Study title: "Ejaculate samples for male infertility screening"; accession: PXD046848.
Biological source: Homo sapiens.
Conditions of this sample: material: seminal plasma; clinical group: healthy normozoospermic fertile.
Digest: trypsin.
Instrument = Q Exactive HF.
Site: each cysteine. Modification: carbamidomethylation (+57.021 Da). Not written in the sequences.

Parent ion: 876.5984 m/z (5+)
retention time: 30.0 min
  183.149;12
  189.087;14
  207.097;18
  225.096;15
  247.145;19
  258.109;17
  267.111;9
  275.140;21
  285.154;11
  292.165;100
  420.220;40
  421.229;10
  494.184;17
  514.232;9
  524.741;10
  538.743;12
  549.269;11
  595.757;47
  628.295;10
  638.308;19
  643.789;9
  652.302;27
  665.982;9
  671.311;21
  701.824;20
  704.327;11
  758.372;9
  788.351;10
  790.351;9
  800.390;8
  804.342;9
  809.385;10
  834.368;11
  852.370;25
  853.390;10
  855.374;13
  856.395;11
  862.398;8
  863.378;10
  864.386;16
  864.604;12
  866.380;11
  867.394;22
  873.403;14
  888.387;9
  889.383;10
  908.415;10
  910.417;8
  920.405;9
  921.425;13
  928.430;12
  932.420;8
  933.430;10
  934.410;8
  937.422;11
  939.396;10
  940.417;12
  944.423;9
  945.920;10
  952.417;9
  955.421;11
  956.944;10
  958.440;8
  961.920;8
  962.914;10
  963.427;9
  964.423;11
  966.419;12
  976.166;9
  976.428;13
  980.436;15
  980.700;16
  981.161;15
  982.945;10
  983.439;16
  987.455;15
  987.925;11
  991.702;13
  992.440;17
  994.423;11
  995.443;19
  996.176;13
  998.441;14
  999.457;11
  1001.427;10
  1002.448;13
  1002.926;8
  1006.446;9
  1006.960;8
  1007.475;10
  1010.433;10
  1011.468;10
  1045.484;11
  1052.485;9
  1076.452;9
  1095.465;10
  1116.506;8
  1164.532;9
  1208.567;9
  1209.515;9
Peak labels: none
Possible identities: not identified
Precursor neutral mass: 4377.956 Da